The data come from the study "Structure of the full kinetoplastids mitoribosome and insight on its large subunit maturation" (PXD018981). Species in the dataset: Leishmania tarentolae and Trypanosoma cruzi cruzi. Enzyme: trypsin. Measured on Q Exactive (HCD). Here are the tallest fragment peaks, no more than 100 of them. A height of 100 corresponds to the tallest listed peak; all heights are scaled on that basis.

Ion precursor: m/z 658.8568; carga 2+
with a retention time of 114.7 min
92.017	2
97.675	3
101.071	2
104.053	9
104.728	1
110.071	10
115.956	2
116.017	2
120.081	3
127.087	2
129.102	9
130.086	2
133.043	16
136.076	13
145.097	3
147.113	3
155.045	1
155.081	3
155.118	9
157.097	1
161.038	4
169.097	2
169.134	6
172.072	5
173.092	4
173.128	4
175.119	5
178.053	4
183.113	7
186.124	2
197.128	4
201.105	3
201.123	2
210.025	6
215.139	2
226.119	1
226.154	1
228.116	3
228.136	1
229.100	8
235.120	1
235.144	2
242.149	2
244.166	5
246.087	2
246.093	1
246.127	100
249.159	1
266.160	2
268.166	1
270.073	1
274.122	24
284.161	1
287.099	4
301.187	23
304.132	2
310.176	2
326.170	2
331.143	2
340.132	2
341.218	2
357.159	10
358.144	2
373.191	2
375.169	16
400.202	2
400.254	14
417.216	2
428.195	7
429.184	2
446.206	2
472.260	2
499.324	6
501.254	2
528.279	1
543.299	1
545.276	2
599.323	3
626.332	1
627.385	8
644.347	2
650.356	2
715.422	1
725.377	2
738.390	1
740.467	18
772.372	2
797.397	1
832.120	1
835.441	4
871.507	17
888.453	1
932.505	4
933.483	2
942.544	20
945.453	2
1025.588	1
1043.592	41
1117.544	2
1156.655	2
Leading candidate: C[+57.0215]LTAMLQVVGPK (0.99)
Modifications: carbamidomethylation on C1
Elemental formula: C57H101N15O16S2
Calculated mass: 1315.6992 Da
Mass error: -0.1 ppm
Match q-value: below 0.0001
Source protein: Uncharacterized protein (LtaPh_3549900, A0A640KU21)
Order not fixed by the main ion series: C1-L2
Ions assigned:
147.11 → y1
244.17 → y2
301.19 → y3
400.25 → y4
499.32 → y5
627.39 → y6
740.47 → y7
871.51 → y8
942.54 → y9
1043.59 → y10
274.12 → b2
375.17 → b3
446.21 → b4
129.10 → y1-18
130.09 → y1-17
226.15 → y2-18
284.16 → y3-17
1025.59 → y10-18
357.16 → b3-18
428.20 → b4-18
133.04 → a1
246.13 → a2
127.09 → internal GP-28
145.10 → internal TA-28
155.08 → internal GP
157.10 → internal VG
173.09 → internal TA
197.13 → internal LT-18
215.14 → internal LT
228.14 → internal QV
242.15 → internal LQ
304.13 → internal TAM
341.22 → internal LQV
373.19 → internal MLQ
417.22 → internal LTAM
472.26 → internal MLQV
101.07 → Q immonium
104.05 → M immonium
Likely co-fragmented peptide: NGDVGTDKVYVGAMNVPVEFHKPHVAAFYK (5+, m/z 658.74): b2 172.07, b3 287.10, y2 310.18, y4 528.28, y5 599.32, y7 835.44, y8 932.51